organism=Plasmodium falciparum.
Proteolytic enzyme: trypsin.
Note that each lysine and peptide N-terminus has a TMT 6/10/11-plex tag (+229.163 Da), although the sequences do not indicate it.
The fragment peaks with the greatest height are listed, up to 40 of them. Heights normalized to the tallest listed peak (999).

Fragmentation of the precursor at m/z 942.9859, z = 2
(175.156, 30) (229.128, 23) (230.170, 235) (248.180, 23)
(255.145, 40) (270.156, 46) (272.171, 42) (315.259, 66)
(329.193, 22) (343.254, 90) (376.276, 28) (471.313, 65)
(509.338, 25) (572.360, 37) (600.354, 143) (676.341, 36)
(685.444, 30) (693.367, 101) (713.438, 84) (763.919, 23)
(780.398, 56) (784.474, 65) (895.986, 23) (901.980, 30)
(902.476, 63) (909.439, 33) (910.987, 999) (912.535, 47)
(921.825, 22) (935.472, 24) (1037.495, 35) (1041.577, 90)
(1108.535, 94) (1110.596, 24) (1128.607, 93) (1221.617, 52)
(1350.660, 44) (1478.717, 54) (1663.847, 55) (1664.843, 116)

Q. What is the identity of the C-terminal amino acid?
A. It is arginine (R).

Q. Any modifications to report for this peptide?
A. Yes, the following: oxidation on M13.

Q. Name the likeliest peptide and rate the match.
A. LQEIAQESPPGSM(ox)PR
Estimated probability: 95%

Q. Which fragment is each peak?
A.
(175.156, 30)[?] (229.128, 23)[?] (230.170, 235)[tag ion] (248.180, 23)[?]
(255.145, 40)[y2-NH3] (270.156, 46)[?] (272.171, 42)[y2] (315.259, 66)[a1]
(329.193, 22)[?] (343.254, 90)[b1] (376.276, 28)[?] (471.313, 65)[b2]
(509.338, 25)[?] (572.360, 37)[a3] (600.354, 143)[b3] (676.341, 36)[?]
(685.444, 30)[a4] (693.367, 101)[y7-CH4SO] (713.438, 84)[b4] (763.919, 23)[?]
(780.398, 56)[y8-CH4SO] (784.474, 65)[b5] (895.986, 23)[?] (901.980, 30)[?]
(902.476, 63)[?] (909.439, 33)[y9-CH4SO] (910.987, 999)[parent-CH4SO++] (912.535, 47)[b6]
(921.825, 22)[?] (935.472, 24)[?] (1037.495, 35)[y10-CH4SO] (1041.577, 90)[b7]
(1108.535, 94)[y11-CH4SO] (1110.596, 24)[b8-H2O] (1128.607, 93)[b8] (1221.617, 52)[y12-CH4SO]
(1350.660, 44)[y13-CH4SO] (1478.717, 54)[y14-CH4SO] (1663.847, 55)[?] (1664.843, 116)[?]

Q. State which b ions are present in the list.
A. b1, b2, b3, b4, b5, b6, b7 and b8.